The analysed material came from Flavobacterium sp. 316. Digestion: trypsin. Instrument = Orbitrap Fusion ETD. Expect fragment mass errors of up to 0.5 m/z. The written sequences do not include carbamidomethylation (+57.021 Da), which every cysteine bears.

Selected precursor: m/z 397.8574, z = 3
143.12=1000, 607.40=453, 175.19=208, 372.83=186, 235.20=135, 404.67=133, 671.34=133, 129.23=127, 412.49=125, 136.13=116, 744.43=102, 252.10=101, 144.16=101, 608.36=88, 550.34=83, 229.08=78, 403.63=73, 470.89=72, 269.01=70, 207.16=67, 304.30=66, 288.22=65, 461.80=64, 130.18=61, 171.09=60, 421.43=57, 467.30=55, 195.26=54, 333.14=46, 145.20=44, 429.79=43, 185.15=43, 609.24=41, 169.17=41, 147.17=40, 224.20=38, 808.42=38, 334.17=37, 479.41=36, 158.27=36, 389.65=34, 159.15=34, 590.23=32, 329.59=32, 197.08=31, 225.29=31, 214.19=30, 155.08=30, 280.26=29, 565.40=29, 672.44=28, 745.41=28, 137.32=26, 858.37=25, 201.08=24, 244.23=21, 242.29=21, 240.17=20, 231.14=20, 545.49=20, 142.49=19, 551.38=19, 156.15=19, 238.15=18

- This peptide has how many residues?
  The peptide is 10 residues long.

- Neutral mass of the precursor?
  That works out to 1190.550 Da: (m/z − 1.00728) × 3.

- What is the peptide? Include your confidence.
  GIVNHGM(+15.99)YER
Est. probability: 99%

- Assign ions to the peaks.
    136.13 imm(Y)
  143.12 a2
  171.09 b2
  175.19 y1
  242.29 a3
  252.10 b3-H2O or b5-H2O++
  304.30 y2
  404.67 y6++
  461.80 y7++
  467.30 y3
  671.34 y5
  672.44 y5 iso1
  808.42 y6

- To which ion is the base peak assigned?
  m/z 143.12 is identified as a2, representing the first 2 residues (GI), charge 1+, minus CO.

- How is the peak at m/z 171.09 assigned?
  m/z 171.09 is identified as b2, representing the first 2 residues (GI), charge 1+.

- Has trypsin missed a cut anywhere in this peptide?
  No missed cleavages.